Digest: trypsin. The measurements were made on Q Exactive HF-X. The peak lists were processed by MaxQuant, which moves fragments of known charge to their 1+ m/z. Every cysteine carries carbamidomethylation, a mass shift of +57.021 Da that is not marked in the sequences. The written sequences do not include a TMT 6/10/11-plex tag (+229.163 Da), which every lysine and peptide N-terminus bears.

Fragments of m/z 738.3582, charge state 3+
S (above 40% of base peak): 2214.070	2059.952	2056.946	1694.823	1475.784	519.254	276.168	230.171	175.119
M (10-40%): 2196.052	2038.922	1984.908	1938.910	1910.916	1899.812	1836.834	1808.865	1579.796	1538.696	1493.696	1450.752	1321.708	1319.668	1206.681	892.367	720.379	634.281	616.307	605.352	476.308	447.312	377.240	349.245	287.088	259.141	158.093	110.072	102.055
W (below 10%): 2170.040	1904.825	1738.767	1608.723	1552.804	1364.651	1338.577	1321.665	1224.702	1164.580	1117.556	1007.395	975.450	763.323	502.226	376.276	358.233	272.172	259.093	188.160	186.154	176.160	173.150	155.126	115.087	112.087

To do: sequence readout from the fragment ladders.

With m/z 738.3582 and charge 3+, the precursor has a neutral mass of 2212.053 Da.

Series: y; read from: C-terminus; start: water plus a proton (19.018):
y1 175.119: +156.101 = R
y2 276.168: +101.049 = T
y4 519.254: +243.086 = a gap that could be D + Q, or E + N, or G + W
y5 634.281: +115.027 = D
y6 763.323: +129.042 = E
y7 892.367: +129.044 = E
y8 1007.395: +115.028 = D
y9 1364.651: +357.256 = K(+229.16)
y10 1493.696: +129.045 = E
y11 1608.723: +115.027 = D
y13 1836.834: +228.111 = a gap that could be D + L/I, or E + V, or M + P
Spacing between the final y ion and MH+: 376.23 = F with the terminal +229.16

b series, read from the N-terminus, beginning at a proton (1.007):
b1 377.240: +376.233 = F with the terminal +229.16
b2 476.308: +99.068 = V
b3 605.352: +129.044 = E
b4 720.379: +115.027 = D
b6 1206.681: +486.302 = a gap that could be E + K(+229.16)
b7 1321.708: +115.027 = D
b8 1450.752: +129.044 = E
b9 1579.796: +129.044 = E
b10 1694.823: +115.027 = D
b11 1808.865: +114.042 = N
Gap from the last b ion to MH+ - H2O: 386.18 = an unread stretch

Across the two ladders, b 1808.865 to the complement of y 276.168: 129.03 = E

The peptide in the match is FVEDEKDEEDNETR, at 2212.054 Da by calculation.

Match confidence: 0.99
Annotated peaks: whole tag 230.17; y2 276.17; y4 519.25; y1 175.12; b10 1694.82; b4 720.38; b1 377.24; b7 1321.71; y10 1493.70; y7 892.37; b11 1808.87; a1 349.25; b2 476.31; y1-NH3 158.09; b9 1579.80; y13 1836.83; y2-NH3 259.14; b6 1206.68; b8 1450.75; y5 634.28; b3 605.35; imm(E) 102.06; y9 1364.65; y6 763.32; imm(R-NH3) 112.09; y11 1608.72; y8 1007.40; y4-NH3 502.23; EE internal 259.09